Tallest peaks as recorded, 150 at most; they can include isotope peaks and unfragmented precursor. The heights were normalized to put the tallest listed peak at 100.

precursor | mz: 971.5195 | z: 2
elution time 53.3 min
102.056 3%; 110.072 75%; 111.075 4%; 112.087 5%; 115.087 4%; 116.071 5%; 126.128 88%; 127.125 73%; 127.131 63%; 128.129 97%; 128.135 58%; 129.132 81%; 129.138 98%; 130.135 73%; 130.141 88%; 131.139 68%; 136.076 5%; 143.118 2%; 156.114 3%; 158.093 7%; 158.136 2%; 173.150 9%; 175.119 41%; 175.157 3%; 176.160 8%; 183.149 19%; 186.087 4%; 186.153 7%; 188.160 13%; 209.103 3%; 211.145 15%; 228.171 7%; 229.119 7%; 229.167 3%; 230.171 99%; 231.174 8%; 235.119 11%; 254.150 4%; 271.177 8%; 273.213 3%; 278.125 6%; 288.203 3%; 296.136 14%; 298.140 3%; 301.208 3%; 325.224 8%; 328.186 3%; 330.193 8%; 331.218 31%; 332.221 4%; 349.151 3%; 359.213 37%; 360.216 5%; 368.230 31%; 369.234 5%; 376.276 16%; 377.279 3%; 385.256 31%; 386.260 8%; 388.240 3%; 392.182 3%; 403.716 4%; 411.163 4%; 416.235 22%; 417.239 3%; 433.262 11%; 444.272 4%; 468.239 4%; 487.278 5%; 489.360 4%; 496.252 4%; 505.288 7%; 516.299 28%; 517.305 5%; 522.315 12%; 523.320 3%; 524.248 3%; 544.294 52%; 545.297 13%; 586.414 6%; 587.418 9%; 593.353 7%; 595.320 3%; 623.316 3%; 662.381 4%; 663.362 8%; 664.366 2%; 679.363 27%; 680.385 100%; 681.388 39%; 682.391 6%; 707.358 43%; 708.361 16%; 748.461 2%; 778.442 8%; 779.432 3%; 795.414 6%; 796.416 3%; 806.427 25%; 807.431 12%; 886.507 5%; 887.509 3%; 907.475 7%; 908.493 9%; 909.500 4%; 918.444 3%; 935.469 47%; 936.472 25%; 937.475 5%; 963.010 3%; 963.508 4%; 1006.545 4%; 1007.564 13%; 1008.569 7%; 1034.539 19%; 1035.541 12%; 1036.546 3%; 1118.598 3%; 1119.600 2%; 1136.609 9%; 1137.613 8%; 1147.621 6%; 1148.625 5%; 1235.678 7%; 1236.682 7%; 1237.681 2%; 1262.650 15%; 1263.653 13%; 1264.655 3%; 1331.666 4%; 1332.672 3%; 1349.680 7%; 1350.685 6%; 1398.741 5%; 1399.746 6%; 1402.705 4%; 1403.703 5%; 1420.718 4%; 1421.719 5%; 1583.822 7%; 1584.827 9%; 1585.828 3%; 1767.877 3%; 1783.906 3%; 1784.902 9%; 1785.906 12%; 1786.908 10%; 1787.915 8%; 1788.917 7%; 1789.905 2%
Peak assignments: 680.39 y6, 230.17 intact tag, 129.14 reporter, 128.13 reporter, 126.13 reporter, 130.14 reporter, 129.13 reporter, 110.07 imm(H), 130.14 reporter, 127.13 reporter, 131.14 reporter, 127.13 reporter, 128.14 reporter, 544.29 b3, 935.47 b6, 707.36 b4, 175.12 y1, 681.39 y6 isotope, 359.21 b1, 385.26 y3, 368.23 y3-17, 331.22 a1, 516.30 a3, 679.36 a4, 806.43 b5, 936.47 b6 isotope, 416.24 b2, 1034.54 b7, 183.15 internal PL-28, 708.36 b4 isotope, 1262.65 b9, 211.15 internal PL, 296.14 internal SAH, 1263.65 b9 isotope, 545.30 b3 isotope, 1007.56 y9, 1035.54 b7 isotope, 522.32 y4, 807.43 b5 isotope, 235.12 internal HP, 908.49 y8, 1136.61 y10, 1584.83 y14 isotope, 231.17 intact tag isotope, 271.18 y2-17, 1137.61 y10 isotope, 386.26 y3 isotope, 663.36 y6-17, 1235.68 y11, 158.09 y1-17, 1008.57 y9 isotope, 1236.68 y11 isotope, 1349.68 b10, 907.48 a6, 593.35 y5, 229.12 internal VE, 505.29 y4-17, 1583.82 y14, 1399.75 y12 isotope, 1350.69 b10 isotope, 278.13 internal SAH-18, 795.41 y7, 1147.62 b8, 682.39 y6 2nd isotope, 369.23 y3-17 isotope, 1148.63 b8 isotope, 937.48 b6 2nd isotope, 136.08 imm(Y), 112.09 imm(R-17), 1398.74 y12, 360.22 b1 isotope, 517.31 a3 isotope, 1421.72 b11 isotope, 1403.70 b11-17, 1420.72 b11, 186.09 internal GQ, 909.50 y8 isotope, 1402.71 b11-18, 332.22 a1 isotope, 411.16 internal DSAH, 1006.55 a7, 111.08 imm(H) isotope, 662.38 y6-18, 963.51 precursor-17(2+) isotope, 1331.67 b10-18, 1585.83 y14 2nd isotope, 349.15 internal GQY, 388.24 a2, 417.24 b2 isotope, 796.42 y7 isotope, 392.18 internal YVE, 288.20 y2, 1332.67 b10-18 isotope, 209.10 internal AH, 1264.66 b9 2nd isotope, 328.19 internal VEV, 523.32 y4 isotope, 963.01 precursor-17(2+), 102.06 imm(E), 918.44 b6-17, 1118.60 y10-18, 1036.55 b7 2nd isotope, 1119.60 y10-18 isotope, 1237.68 y11 2nd isotope, 664.37 y6-17 isotope
Putative peptide: [TMT6plex]-EGQYVEVLDSAHPLR
Assignment confidence: 99%
PTMs: a TMT 6/10/11-plex tag on the N-terminus
Calculated mass: 1941.0159 Da
Precursor error: +4.4 ppm
Share of listed intensity explained: 89%
Cleavages seen: 14 of 14
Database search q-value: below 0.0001
Protein: Obscurin (Obscn, A2AAJ9)
Residues whose order the peaks leave open: none

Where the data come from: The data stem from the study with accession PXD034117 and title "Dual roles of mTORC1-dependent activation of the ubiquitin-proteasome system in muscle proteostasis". Species: Mus musculus. The sample: material: skeletal muscle. The protein sample was treated with trypsin for digestion. What were the spectra measured on? Q Exactive HF.